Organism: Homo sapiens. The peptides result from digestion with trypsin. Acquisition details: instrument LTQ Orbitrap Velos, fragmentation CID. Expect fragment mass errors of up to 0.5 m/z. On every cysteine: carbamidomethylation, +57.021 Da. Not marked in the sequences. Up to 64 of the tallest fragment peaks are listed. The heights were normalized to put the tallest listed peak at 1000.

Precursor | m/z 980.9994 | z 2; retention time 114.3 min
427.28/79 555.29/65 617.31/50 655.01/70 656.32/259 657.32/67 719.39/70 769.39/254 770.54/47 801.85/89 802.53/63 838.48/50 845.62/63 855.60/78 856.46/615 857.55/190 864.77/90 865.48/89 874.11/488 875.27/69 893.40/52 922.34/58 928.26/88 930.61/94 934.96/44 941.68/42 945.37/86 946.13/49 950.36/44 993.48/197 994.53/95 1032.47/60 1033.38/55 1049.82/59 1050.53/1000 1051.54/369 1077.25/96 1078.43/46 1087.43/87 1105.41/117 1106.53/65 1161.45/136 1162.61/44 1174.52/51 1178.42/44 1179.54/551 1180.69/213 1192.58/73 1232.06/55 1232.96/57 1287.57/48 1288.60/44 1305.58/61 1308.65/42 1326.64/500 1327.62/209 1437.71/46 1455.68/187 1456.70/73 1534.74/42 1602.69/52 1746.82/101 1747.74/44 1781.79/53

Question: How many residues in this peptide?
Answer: 17 residues long.

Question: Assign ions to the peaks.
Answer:
427.28	y3 +FVR(+6.02)
555.29	y4 +Q
656.32	y5 +T
769.39	y6 +L
856.46	y7 +S
993.48	y8 +H
1050.53	y9 +G
1179.54	y10 +E
1326.64	y11 +F
1455.68	y12 +E
1602.69	y13 +F
801.85	y13^2+
1746.82	y15 +GS
874.11	y15^2+
930.61	y16^2+ +L
1105.41	b10
1192.58	b11 +S
1305.58	b12 +L
1534.74	b14 +TQ
838.48	y7-H2O
1032.47	y9-H2O
1308.65	y11-H2O
1437.71	y12-H2O
617.31	b6-H2O
893.40	b8-H2O
950.36	b9-H2O
1087.43	b10-H2O
1174.52	b11-H2O
1287.57	b12-H2O
657.32	y5 isotope
770.54	y6 isotope
857.55	y7 isotope
994.53	y8 isotope
1051.54	y9 isotope
1106.53	b10 isotope
1180.69	y10 isotope
1288.60	b12-H2O isotope
1327.62	y11 isotope
1456.70	y12 isotope
1747.74	y15 isotope

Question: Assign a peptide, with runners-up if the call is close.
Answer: TLGSFEFEGHSLTQFVR(+6.02)
ID confidence: 0.99
Other candidates: none

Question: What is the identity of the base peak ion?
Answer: m/z 1050.53 is assigned as y9, that is, the last 9 residues (GHSLTQFVR), charge 1+.

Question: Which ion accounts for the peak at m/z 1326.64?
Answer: m/z: 1326.64 | Ion: y11 | Description: the last 11 residues (FEGHSLTQFVR), charge 1+

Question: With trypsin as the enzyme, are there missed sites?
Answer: No missed sites.